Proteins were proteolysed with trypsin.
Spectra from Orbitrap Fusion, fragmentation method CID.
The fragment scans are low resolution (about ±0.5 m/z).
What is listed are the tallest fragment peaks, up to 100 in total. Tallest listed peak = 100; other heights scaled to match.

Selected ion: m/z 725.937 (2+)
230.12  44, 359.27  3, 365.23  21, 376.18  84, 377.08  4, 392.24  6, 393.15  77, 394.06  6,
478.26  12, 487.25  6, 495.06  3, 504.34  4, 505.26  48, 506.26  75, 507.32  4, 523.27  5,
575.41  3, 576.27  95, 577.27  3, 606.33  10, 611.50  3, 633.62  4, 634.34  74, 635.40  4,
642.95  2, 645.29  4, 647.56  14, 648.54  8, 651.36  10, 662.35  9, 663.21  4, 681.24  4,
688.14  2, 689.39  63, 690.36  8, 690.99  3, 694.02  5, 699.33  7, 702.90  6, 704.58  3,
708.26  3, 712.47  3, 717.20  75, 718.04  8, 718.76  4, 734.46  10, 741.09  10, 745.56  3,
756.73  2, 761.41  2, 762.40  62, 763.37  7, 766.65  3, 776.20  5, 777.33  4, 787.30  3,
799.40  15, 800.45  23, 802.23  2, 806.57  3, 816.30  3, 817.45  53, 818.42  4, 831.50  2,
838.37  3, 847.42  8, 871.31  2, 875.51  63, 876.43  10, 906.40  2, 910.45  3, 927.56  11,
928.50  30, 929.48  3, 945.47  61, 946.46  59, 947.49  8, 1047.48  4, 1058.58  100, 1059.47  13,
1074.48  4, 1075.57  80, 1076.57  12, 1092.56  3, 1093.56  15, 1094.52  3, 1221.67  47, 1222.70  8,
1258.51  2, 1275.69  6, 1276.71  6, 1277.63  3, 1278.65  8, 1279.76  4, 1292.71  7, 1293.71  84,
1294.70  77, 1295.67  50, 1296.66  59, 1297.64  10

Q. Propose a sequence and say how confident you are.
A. (tmt)-YLQQLAEK(tmt) - 99%

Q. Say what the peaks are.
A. 376.18: y1, 505.26: y2, 576.27: y3, 689.39: y4, 817.45: y5, 945.47: y6, 1058.58: y7, 393.15: b1, 506.26: b2, 634.34: b3, 762.40: b4, 875.51: b5, 1075.57: b7, 359.27: y1-NH3, 487.25: y2-H2O, 799.40: y5-H2O, 800.45: y5-NH3, 927.56: y6-H2O, 365.23: a1, 478.26: a2, 606.33: a3, 847.42: a5, 928.50: b6-H2O or y6-NH3, 717.20: parent-H2O^2+, 377.08: y1 isotope, 394.06: b1 isotope, 507.32: b2 isotope, 577.27: y3 isotope, 635.40: b3 isotope, 690.36: y4 isotope, 763.37: b4 isotope, 818.42: y5 isotope, 876.43: b5 isotope, 1059.47: y7 isotope, 1076.57: b7 isotope